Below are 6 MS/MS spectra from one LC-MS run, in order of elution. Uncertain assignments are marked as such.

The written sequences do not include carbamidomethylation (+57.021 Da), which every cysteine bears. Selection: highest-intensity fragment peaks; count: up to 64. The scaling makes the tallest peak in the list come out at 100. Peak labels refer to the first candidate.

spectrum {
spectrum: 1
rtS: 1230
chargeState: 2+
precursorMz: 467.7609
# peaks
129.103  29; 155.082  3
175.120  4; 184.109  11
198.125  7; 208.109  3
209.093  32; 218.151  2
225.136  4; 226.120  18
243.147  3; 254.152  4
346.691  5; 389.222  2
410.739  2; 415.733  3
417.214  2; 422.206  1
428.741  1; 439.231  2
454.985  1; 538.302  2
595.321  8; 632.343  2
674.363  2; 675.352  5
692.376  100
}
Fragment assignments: y1 175.120, y3 439.231, y4 538.302, y5 595.321, y6 692.376, y6^2+ 346.691, y7^2+ 410.739, b2 243.147, y3-NH3 422.206, y6-H2O 674.363, y6-NH3 675.352, b2-H2O 225.136, b2-NH3 226.120, internal PG 155.082, internal PGV 254.152, internal PGVY 417.214
Proposed peptide: NKPGVYTR (prob. 99%)
Elemental formula: C41H67N13O12
Precursor error: +4.3 ppm
Matched intensity: 64%
Stretches of unproven order: Y6-T7

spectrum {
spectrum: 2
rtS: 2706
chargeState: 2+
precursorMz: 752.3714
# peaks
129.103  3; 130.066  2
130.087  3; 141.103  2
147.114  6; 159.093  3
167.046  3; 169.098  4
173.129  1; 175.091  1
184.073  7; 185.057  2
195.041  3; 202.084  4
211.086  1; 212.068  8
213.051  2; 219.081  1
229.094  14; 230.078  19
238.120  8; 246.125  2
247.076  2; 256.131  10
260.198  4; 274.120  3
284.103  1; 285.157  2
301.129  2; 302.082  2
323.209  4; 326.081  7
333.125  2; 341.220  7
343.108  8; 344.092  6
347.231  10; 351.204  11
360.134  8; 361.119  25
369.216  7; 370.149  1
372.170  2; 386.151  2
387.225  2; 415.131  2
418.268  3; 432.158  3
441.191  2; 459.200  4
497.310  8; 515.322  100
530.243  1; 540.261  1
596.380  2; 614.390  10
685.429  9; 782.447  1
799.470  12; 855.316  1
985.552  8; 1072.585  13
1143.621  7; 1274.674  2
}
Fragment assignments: y1 147.114, y2 260.198, y3 347.231, y4 418.268, y5 515.322, y6 614.390, y7 685.429, y8 799.470, y9 985.552, y10 1072.585, y11 1143.621, y12 1274.674, b2 230.078, b3 361.119, b4 432.158, y1-H2O 129.103, y1-NH3 130.087, y5-H2O 497.310, y6-H2O 596.380, y8-NH3 782.447, b2-H2O 212.068, b2-NH3 213.051, b3-H2O 343.108, b3-NH3 344.092, b4-NH3 415.131, a2 202.084, a3 333.125, internal PA-CO 141.103, internal PA 169.098, internal N[+0.9840]M-CO 219.081, internal PAS-H2O 238.120, internal SW-CO 246.125, internal N[+0.9840]M 247.076, internal PAS 256.131, internal SW 274.120, internal NAV 285.157, internal WN 301.129, internal PASI 369.216, internal WNA 372.170, internal ASWN 459.200, imm(W) 159.093
Proposed peptide: NN[+0.9840]MASWNAVPASIK (prob. 70%); alternatively N[+0.9840]NMASWNAVPASIK (prob. 25%)

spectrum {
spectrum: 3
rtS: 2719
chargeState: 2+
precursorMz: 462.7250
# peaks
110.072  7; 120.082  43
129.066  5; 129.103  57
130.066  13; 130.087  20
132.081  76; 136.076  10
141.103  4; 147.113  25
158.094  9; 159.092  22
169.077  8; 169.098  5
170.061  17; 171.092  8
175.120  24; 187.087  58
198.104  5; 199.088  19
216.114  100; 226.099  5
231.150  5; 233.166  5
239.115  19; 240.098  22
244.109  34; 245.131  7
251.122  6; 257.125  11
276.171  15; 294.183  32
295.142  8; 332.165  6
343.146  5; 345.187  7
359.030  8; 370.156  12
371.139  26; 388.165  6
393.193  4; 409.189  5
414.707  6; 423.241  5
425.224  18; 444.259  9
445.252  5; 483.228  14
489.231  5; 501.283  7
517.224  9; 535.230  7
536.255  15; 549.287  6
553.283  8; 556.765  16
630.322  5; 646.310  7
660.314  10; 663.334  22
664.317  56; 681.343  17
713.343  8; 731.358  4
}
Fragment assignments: y1 147.113, y2 294.183, y3 425.224, y4 553.283, y5 681.343, b2 244.109, y1-H2O 129.103, y1-NH3 130.087, y2-H2O 276.171, y4-NH3 536.255, y5-NH3 664.317, b2-H2O 226.099, a2 216.114, internal QQM 388.165, imm(F) 120.082, imm(W) 159.092
Proposed peptide: GWQQMFK (prob. 99%)
Elemental formula: C43H61N11O10S
Precursor error: +3.3 ppm
Matched intensity: 46%
Stretches of unproven order: G1-W2

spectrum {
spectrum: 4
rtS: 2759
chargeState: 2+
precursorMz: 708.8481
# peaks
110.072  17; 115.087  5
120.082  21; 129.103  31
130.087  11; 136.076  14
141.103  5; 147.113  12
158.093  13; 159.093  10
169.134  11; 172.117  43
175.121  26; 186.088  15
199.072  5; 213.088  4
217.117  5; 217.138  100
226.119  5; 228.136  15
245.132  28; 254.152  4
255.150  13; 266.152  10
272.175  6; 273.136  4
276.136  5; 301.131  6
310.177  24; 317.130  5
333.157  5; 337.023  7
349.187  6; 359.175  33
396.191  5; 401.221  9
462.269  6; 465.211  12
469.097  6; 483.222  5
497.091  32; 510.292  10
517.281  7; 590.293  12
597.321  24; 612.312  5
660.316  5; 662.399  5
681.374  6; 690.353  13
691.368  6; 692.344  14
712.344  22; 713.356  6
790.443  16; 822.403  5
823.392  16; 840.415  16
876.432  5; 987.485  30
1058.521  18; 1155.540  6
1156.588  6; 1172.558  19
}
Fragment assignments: y1 147.113, y2 310.177, y4 510.292, y5 597.321, y6 712.344, y7 840.415, y8 987.485, y9 1058.521, y10 1172.558, b2 245.132, b3 359.175, y1-H2O 129.103, y1-NH3 130.087, y7-H2O 822.403, y7-NH3 823.392, y10-NH3 1155.540, a2 217.138, internal NA-CO 158.093, internal NA 186.088, internal LN 228.136, internal FQ 276.136, internal NAF 333.157, imm(F) 120.082, imm(Y) 136.076
Proposed peptide: MLNAFQN[+0.9840]SSIYK (prob. 95%)
Elemental formula: C63H97N15O20S
Precursor error: +4.3 ppm
Matched intensity: 57%
Stretches of unproven order: M1-L2, S9-I10

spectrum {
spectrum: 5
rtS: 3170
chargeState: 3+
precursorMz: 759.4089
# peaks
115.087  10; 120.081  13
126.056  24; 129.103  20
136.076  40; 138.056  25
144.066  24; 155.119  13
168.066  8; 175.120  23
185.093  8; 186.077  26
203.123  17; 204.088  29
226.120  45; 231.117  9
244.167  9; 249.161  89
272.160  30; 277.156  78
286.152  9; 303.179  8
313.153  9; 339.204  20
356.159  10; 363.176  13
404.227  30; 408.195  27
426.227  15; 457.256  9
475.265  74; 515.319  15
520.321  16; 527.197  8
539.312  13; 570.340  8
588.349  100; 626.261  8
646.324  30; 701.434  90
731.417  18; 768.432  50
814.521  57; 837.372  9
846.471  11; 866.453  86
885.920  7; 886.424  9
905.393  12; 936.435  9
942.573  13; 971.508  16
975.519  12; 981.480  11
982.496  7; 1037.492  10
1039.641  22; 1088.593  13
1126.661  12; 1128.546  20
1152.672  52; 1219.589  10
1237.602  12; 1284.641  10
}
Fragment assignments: y1 175.120, y2 303.179, y3 404.227, y4 475.265, y5 588.349, y6 701.434, y7 814.521, y8 942.573, y9 1039.641, y9^2+ 520.321, y10 1126.661, b7 837.372, b8 936.435, b9 1037.492, b11 1237.602, y2-NH3 286.152, y4-H2O 457.256, y5-H2O 570.340, b11-H2O 1219.589, internal SPQ 313.153, internal PQL 339.204, imm(Y) 136.076
Proposed peptide: VSDDEYKVTISPQLLLATQR (prob. 99%)
Elemental formula: C100H166N26O34
Precursor error: -0.5 ppm
Matched intensity: 38%
Stretches of unproven order: V1-K7

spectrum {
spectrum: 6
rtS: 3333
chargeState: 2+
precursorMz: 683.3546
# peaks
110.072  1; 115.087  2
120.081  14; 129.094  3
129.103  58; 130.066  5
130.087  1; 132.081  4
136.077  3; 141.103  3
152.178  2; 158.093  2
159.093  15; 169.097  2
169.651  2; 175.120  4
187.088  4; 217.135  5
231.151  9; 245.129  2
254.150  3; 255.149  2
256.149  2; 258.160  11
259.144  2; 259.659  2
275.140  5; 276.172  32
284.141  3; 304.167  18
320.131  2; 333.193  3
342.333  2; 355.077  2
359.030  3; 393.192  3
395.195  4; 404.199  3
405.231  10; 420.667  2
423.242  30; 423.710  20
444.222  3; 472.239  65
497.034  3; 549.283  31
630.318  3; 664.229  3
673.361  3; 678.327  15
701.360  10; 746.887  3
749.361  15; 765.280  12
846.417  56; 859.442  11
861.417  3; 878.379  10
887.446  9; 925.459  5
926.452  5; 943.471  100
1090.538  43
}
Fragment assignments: y1 175.120, y3 393.192, y5 549.283, y6 678.327, y7 749.361, y8 846.417, y8^2+ 423.710, y9 943.471, y9^2+ 472.239, y10 1090.538, b2 276.172, b3 423.242, y1-NH3 158.093, y9-H2O 925.459, b2-H2O 258.160, b2-NH3 259.144, b3-H2O 405.231, internal PA-CO 141.103, internal PA 169.097, internal FP-CO 217.135, internal FP 245.129, internal PPAE 395.195, imm(F) 120.081
Proposed peptide: FKFPPAEGVSMR (prob. 99%)
Elemental formula: C63H96N16O16S
Precursor error: +2.6 ppm
Matched intensity: 67%
Stretches of unproven order: F1-K2, G8-V9, S10-M11

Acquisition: Sample origin: Homo sapiens. Proteins were proteolysed with trypsin. Which fragmentation method? HCD.